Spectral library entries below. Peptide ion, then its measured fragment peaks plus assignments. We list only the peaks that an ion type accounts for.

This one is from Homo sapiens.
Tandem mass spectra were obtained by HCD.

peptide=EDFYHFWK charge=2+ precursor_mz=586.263
Ion at 110.071, int. 55 H immonium;
Ion at 120.081, int. 100 F immonium;
Ion at 129.102, int. 45 y1-H2O;
Ion at 130.087, int. 26 y1-NH3;
Ion at 136.075, int. 55 Y immonium;
Ion at 147.113, int. 47 y1;
Ion at 159.092, int. 19 W immonium;
Ion at 217.082, int. 10 a2;
Ion at 227.067, int. 10 b2-H2O;
Ion at 245.076, int. 41 b2;
Ion at 257.138, int. 8 internal HF-CO;
Ion at 285.135, int. 37 internal HF;
Ion at 301.129, int. 31 internal YH;
Ion at 315.182, int. 10 y2-H2O;
Ion at 333.192, int. 45 y2;
Ion at 334.155, int. 13 internal FW;
Ion at 448.199, int. 55 internal FYH;
Ion at 464.230, int. 10 y6++;
Ion at 480.257, int. 40 y3;
Ion at 577.258, int. 36 parent-H2O++;
Ion at 617.317, int. 38 y4;
Ion at 674.260, int. 39 b5-H2O;
Ion at 692.266, int. 14 b5;
Ion at 780.384, int. 47 y5;
Ion at 839.332, int. 12 b6
Probability: 99%

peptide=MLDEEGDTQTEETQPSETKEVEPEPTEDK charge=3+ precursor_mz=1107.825
Ion at 217.084, int. 7 internal DT;
Ion at 217.139, int. 85 a2;
Ion at 245.080, int. 18 internal DE;
Ion at 245.135, int. 34 b2;
Ion at 259.095, int. 5 internal EE;
Ion at 262.142, int. 8 y2;
Ion at 358.162, int. 6 internal LDE;
Ion at 360.163, int. 48 b3;
Ion at 374.123, int. 29 internal DEE;
Ion at 415.186, int. 5 internal PSET;
Ion at 431.144, int. 7 internal DEEG;
Ion at 443.183, int. 5 internal PTED;
Ion at 487.212, int. 8 internal LDEE;
Ion at 489.207, int. 22 b4;
Ion at 571.279, int. 5 y5-H2O;
Ion at 589.290, int. 58 y5;
Ion at 618.249, int. 16 b5;
Ion at 790.295, int. 7 b7;
Ion at 809.385, int. 6 y14++;
Ion at 815.389, int. 83 y7;
Ion at 857.914, int. 100 y15++;
Ion at 891.349, int. 8 b8;
Ion at 913.437, int. 20 y16-NH3++;
Ion at 926.421, int. 15 y8-H2O;
Ion at 944.438, int. 26 y8;
Ion at 972.462, int. 7 y17++;
Ion at 1019.411, int. 6 b9;
Ion at 1036.995, int. 21 y18++;
Ion at 1043.515, int. 7 y9;
Ion at 1092.496, int. 7 y19-H2O++;
Ion at 1101.505, int. 19 y19++;
Ion at 1101.808, int. 5 parent-H2O+++;
Ion at 1102.168, int. 16 parent-NH3+++;
Ion at 1152.048, int. 42 y20++;
Ion at 1172.545, int. 21 y10;
Ion at 1207.551, int. 18 y21-NH3++;
Ion at 1216.064, int. 8 y21++;
Ion at 1216.573, int. 15 y21++ 13C;
Ion at 1324.100, int. 18 y23++;
Ion at 1343.597, int. 8 y24-H2O++;
Ion at 1352.630, int. 50 y24++;
Ion at 1408.621, int. 17 y25-NH3++;
Ion at 1417.147, int. 30 y25++;
Ion at 1473.151, int. 8 y26-NH3++;
Ion at 1481.666, int. 8 y26++;
Ion at 1539.180, int. 32 y27++;
Ion at 1714.819, int. 29 y15
Probability: 99%

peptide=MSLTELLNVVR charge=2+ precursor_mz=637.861
Ion at 175.118, int. 24 y1;
Ion at 191.084, int. 19 a2;
Ion at 201.068, int. 14 b2-H2O;
Ion at 219.079, int. 25 b2;
Ion at 274.185, int. 5 y2;
Ion at 314.154, int. 39 b3-H2O;
Ion at 326.168, int. 14 internal LTE-H2O;
Ion at 344.182, int. 12 internal LTE;
Ion at 373.254, int. 6 y3;
Ion at 487.299, int. 40 y4;
Ion at 600.383, int. 58 y5;
Ion at 713.469, int. 66 y6;
Ion at 842.508, int. 82 y7;
Ion at 943.556, int. 100 y8;
Ion at 1056.640, int. 25 y9
Probability: 99%

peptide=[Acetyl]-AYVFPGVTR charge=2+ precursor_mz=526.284
Ion at 120.081, int. 8 F immonium;
Ion at 136.076, int. 95 Y immonium;
Ion at 155.081, int. 3 internal PG;
Ion at 158.092, int. 2 y1-NH3;
Ion at 175.119, int. 12 y1;
Ion at 235.144, int. 13 internal YV-CO;
Ion at 254.149, int. 3 internal PGV;
Ion at 259.140, int. 1 y2-NH3;
Ion at 263.139, int. 6 internal YV;
Ion at 265.158, int. 13 y5++;
Ion at 276.167, int. 1 y2;
Ion at 277.118, int. 67 b2;
Ion at 338.692, int. 4 y6++;
Ion at 348.193, int. 8 a3;
Ion at 376.187, int. 27 b3;
Ion at 432.257, int. 8 y4;
Ion at 512.283, int. 7 y5-NH3;
Ion at 529.310, int. 100 y5;
Ion at 658.365, int. 5 y6-H2O;
Ion at 659.354, int. 5 y6-NH3;
Ion at 676.378, int. 89 y6;
Ion at 775.445, int. 27 y7
Probability: 99%